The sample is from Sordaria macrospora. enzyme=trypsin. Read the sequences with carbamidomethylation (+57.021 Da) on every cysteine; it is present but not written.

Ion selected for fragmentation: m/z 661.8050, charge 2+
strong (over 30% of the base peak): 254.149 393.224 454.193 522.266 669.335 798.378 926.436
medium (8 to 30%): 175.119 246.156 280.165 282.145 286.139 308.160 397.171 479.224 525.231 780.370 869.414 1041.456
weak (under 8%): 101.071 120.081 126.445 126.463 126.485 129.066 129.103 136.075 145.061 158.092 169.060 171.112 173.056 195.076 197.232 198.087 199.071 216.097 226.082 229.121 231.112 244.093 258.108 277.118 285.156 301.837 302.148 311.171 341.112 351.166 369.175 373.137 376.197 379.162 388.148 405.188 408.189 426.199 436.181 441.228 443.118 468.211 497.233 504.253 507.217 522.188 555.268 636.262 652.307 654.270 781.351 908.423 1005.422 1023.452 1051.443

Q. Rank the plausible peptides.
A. [-17.0265]-QGIDGAEFEFAR
Match confidence: 99%
Alternatives: none found

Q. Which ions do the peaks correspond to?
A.
798.378  y(6)
669.335  y(5)
454.193  b(5)
926.436  y(8)
254.149  a(3)
393.224  y(3)
522.266  y(4)
869.414  y(7)
1041.456  y(9)
282.145  b(3)
175.119  y(1)
780.370  y(6)-18
286.139  internal GID
246.156  y(2)
525.231  b(6)
397.171  b(4)
1023.452  y(9)-18
507.217  b(6)-18
173.056  internal DG
654.270  b(7)
636.262  b(7)-18
376.197  y(3)-17
244.093  internal DGA
277.118  internal EF
120.081  imm F
426.199  a(5)
436.181  b(5)-18
169.060  b(2)
373.137  internal DGAE
258.108  internal GAE
504.253  y(4)-18
129.066  internal GA
908.423  y(8)-18
158.092  y(1)-17
379.162  b(4)-18
652.307  y(5)-17
781.351  y(6)-17
369.175  a(4)
497.233  a(6)
101.071  imm Q
145.061  internal DG-28
171.112  internal GI

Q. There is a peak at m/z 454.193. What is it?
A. It is b(5) at m/z 454.193: the first 5 residues (QGIDG), charge 1+.

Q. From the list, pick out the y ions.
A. y1, y2, y3, y4, y5, y6, y7, y8 and y9.